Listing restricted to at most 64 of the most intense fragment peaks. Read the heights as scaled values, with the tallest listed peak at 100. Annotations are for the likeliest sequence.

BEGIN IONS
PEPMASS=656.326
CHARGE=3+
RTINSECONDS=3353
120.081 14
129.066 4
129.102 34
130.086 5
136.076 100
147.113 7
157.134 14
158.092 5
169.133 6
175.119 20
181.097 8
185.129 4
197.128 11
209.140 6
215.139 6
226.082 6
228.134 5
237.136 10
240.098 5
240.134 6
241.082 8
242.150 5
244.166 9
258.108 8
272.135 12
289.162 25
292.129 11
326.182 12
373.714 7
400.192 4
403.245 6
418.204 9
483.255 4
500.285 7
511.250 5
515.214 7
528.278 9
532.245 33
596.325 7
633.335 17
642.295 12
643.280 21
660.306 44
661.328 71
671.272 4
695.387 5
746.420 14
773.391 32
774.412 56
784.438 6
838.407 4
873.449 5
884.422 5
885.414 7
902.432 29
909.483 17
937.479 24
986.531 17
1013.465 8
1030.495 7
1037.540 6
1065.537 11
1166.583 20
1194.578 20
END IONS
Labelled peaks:
- y1, 175.12
- y2, 289.16
- y3, 418.20
- y4, 532.25
- y5, 660.31
- y6, 773.39
- y7, 902.43
- y8, 1030.50
- b3, 403.25
- b5, 661.33
- b6, 774.41
- b7, 937.48
- b8, 1065.54
- b9, 1194.58
- y1-NH3, 158.09
- y2-NH3, 272.14
- y3-H2O, 400.19
- y5-H2O, 642.30
- y5-NH3, 643.28
- y7-H2O, 884.42
- y8-NH3, 1013.47
- a5, 633.34
- a6, 746.42
- a7, 909.48
- a8, 1037.54
- a9, 1166.58
- int QE-H2O, 240.10
- int IQ, 242.15
- int QE, 258.11
- int YQ, 292.13
- int REEI, 528.28
- immonium F, 120.08
- immonium Y, 136.08
Rank 1: VFREEIYQEIQNENR, probability 99%
Mods: none
Organism: Treponema denticola
Stretches of unproven order: V1-R3

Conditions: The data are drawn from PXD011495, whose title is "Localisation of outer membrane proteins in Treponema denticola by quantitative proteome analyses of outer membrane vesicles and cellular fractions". Organism(s): Treponema denticola ATCC 35405. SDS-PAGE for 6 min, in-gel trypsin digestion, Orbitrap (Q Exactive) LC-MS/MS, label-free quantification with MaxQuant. Sample conditions: strain: ATCC 35405. Digest: trypsin. Which instrument? Q Exactive.